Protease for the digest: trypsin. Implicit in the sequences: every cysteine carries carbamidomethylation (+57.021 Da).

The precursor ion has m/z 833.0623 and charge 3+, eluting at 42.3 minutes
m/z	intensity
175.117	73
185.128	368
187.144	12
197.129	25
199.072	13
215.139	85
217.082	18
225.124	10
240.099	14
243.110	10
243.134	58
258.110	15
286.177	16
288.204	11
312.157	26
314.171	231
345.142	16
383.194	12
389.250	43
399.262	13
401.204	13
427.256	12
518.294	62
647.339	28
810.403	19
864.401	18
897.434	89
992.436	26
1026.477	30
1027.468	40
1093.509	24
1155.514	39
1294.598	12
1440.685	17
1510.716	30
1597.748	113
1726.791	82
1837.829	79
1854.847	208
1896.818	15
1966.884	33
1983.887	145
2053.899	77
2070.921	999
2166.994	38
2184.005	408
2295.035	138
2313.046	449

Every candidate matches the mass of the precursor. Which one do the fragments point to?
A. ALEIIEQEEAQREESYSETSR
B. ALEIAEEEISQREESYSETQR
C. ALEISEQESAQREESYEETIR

C, sequence ALEISEQESAQREESYEETIR. A count of matched b and y ions gives 7 for A, 7 for B and 20 for C.

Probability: 99%
Assignments: 2070.921 y17, 2313.046 y19, 2184.005 y18, 185.128 b2, 314.171 b3, 1854.847 y15, 1983.887 y16, 2295.035 y19-H2O, 1597.748 y13, 897.434 y7, 215.139 TI internal, 1726.791 y14, 1837.829 y15-NH3, 2053.899 y17-NH3, 175.117 y1, 518.294 y4, 243.134 LE internal, 389.250 y3, 1155.514 y9, 2166.994 y18-NH3, 1510.716 y12, 1026.477 y8, 647.339 y5, 197.129 TI-H2O internal, 810.403 y6, 217.082 SE internal, 286.177 a3, 345.142 SEQ internal, 258.110 EQ internal, 240.099 EQ-H2O internal, 199.072 SE-H2O internal, 399.262 a4, 1294.598 y10-NH3, 427.256 b4, 187.144 TI-CO internal, 288.204 y2, 225.124 LE-H2O internal